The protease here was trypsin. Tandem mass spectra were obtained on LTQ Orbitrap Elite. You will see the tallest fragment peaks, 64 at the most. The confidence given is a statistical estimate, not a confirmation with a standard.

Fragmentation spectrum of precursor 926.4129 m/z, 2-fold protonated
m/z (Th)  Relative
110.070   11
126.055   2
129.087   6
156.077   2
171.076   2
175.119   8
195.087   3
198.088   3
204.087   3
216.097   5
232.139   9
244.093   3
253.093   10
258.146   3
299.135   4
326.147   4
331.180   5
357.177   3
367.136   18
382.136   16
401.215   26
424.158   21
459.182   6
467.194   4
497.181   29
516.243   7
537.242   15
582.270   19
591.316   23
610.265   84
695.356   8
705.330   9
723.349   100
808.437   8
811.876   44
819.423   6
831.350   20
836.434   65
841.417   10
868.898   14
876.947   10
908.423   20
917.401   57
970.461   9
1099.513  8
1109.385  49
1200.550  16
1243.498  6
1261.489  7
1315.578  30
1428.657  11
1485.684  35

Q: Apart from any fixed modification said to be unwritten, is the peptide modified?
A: No, none to report.

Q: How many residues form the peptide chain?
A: Peptide length = 16 residues.

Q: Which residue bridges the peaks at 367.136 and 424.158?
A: That is a gap of 57.022, so it matches glycine (G) (residue mass 57.021).

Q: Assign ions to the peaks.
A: 175.12 (y1), 232.14 (y2), 591.32 (y5), 841.42 (y7), 970.46 (y8), 1099.51 (y9), 1200.55 (y10), 1315.58 (y11), 1428.66 (y12), 1485.68 (y13), 811.88 (y14 2+), 868.90 (y15 2+), 367.14 (b3), 424.16 (b4), 537.24 (b5), 1261.49 (b11), 1243.50 (b11-H2O), 917.40 (prec-H2O 2+), 110.07 (immonium H)

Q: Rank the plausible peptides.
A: DNHGIDTEESYPYVGR - 0.99